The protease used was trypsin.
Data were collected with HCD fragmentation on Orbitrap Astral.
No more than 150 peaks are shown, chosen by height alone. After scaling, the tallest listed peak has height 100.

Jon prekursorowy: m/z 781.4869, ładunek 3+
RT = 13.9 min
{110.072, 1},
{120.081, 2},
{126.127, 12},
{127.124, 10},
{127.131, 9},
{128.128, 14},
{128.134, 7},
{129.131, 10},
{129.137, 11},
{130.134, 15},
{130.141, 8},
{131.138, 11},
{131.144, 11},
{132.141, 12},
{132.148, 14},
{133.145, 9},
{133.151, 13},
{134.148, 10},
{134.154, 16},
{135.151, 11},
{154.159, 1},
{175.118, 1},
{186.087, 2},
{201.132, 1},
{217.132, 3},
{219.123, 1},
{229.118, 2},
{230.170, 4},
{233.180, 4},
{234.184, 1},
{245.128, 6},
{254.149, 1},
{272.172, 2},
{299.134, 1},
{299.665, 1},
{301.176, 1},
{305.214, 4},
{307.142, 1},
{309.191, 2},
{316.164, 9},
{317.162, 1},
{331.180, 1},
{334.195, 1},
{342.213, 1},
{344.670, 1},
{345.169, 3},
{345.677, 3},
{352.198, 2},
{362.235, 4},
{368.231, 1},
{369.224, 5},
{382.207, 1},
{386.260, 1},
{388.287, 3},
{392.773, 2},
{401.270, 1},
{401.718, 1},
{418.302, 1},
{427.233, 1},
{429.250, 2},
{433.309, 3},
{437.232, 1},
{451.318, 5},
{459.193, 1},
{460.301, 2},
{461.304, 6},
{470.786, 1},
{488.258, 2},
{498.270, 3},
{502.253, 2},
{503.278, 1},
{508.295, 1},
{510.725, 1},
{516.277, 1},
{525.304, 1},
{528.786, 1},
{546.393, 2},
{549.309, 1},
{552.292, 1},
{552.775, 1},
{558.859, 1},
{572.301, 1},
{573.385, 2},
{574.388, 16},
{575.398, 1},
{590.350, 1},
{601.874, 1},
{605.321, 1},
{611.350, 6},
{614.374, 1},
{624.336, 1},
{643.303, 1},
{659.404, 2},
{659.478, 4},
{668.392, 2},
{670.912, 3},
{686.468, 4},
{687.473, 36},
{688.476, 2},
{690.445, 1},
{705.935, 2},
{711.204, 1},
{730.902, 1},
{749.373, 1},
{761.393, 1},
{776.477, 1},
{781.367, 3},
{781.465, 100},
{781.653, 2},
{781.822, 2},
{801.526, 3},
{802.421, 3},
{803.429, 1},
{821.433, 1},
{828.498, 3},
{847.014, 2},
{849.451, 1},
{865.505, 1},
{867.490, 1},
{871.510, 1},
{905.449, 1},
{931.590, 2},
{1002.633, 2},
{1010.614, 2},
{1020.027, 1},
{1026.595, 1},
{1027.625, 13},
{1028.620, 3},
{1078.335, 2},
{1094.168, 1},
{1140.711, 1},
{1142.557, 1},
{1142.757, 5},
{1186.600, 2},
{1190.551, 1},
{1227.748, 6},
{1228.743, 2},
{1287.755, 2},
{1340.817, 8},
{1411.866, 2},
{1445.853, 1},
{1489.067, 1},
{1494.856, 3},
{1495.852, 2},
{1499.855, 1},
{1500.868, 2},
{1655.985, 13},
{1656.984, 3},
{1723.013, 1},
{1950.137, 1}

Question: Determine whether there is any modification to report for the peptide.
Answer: Yes, this peptide has a TMTpro tag on the N-terminus and a TMTpro tag on K13.

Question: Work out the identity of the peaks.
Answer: F immonium at 120.08, reporter at 126.13, reporter at 127.12, reporter at 127.13, reporter at 128.13, reporter at 128.13, reporter at 129.13, reporter at 129.14, reporter at 130.13, reporter at 130.14, reporter at 131.14, reporter at 131.14, reporter at 132.14, reporter at 132.15, reporter at 133.15, reporter at 133.15, reporter at 134.15, reporter at 134.15, reporter at 135.15, y1 at 175.12, PF-CO internal at 217.13, PF internal at 245.13, y2 at 272.17, intact tag at 305.21, PFA internal at 316.16, y3-NH3 at 352.20, b1 at 362.24, y3 at 369.22, y4++ at 401.27, IPFA internal at 429.25, a2 at 433.31, b2 at 461.30, a3 at 546.39, b3 at 574.39, y8++ at 614.37, PEK[TMTpro] internal at 659.40, a4 at 659.48, y9++ at 670.91, b4 at 687.47, b4 M+1 at 688.48, y4 at 801.53, y12++ at 828.50, b6 at 931.59, b7 at 1002.63, y6-NH3 at 1010.61, y6 at 1027.63, y6 M+1 at 1028.62, y7 at 1140.71, y8 at 1227.75, y8 M+1 at 1228.74, y9 at 1340.82, y10 at 1411.87, y12 at 1655.99, y12 M+1 at 1656.98

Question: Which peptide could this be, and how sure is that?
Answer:
* [TMTpro]-GVLIPFALSLPEK[TMTpro]PPR (99%)

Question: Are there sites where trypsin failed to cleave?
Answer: There are none.

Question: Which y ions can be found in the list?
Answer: y1, y2, y3, y4, y6, y7, y8, y9, y10 and y12.